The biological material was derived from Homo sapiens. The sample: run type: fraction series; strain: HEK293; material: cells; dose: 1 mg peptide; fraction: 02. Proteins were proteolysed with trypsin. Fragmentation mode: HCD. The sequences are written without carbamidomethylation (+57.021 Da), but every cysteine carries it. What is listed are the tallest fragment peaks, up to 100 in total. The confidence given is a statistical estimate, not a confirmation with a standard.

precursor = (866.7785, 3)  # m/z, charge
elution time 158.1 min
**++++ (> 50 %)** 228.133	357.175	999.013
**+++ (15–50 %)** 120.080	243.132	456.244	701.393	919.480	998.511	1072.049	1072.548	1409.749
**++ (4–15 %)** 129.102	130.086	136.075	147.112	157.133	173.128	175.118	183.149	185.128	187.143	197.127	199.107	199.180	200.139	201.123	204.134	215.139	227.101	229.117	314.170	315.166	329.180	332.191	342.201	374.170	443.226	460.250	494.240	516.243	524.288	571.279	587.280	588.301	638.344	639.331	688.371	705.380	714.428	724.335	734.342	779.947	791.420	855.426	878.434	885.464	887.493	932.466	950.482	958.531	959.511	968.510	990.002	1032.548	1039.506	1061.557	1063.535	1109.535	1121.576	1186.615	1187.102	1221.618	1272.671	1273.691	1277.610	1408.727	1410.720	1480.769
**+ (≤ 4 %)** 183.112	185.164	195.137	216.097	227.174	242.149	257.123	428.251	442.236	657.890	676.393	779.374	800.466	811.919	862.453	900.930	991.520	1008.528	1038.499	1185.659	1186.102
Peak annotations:
mz,ion
147.112,y1 +K
204.134,y2 +G
332.191,y3 +Q
460.250,y4 +Q
588.301,y5 +Q
701.393,y6 +L
800.466,y7 +V
887.493,y8 +S
958.531,y9 +A
1185.659,y11 +NL
1272.671,y12 +S
1409.749,y13 +H
705.380,y13 2+
1480.769,y14 +A
885.464,y17 2+ +FAA
998.511,y19 2+ +PE
1072.049,y20 2+ +F
1121.576,y21 2+ +V
1186.102,y22 2+ +E
228.133,b2 +[+43.0058]-AL
357.175,b3 +E
456.244,b4 +V
129.102,y1-H2O
130.086,y1-NH3
315.166,y3-NH3
442.236,y4-H2O
443.226,y4-NH3
571.279,y5-NH3
990.002,y19-NH3 2+
1063.535,y20-NH3 2+
200.139,a2
329.180,a3
428.251,a4
157.133,int LA-CO
185.128,int LA
199.107,int PE-CO
201.123,int EV-CO
215.139,int LE-CO
227.101,int PE
229.117,int EV
242.149,int LQ
243.132,int LE
257.123,int QQ
342.201,int LEV
374.170,int FPE
516.243,int PEFAA
587.280,int PEFAAA
120.080,Imm-F
999.013,y19 2+ iso1
1072.548,y20 2+ iso1
Peptide: [+43.0058]-ALEVFPEFAAAHSNLASVLQQQGK
Est. probability: 99%
PTMs: carbamylation on the N-terminus | Precursor mass error: -3.9 ppm | Intensity explained: 69% | Protein: UDP-N-acetylglucosamine--peptide N-acetylglucosaminyltransferase 110 kDa subunit (OGT, O15294) | Location: 353-376 | Taxon: Homo sapiens | Order not fixed by the main ion series: A1-L2, P6-E7, F8-A10, N14-L15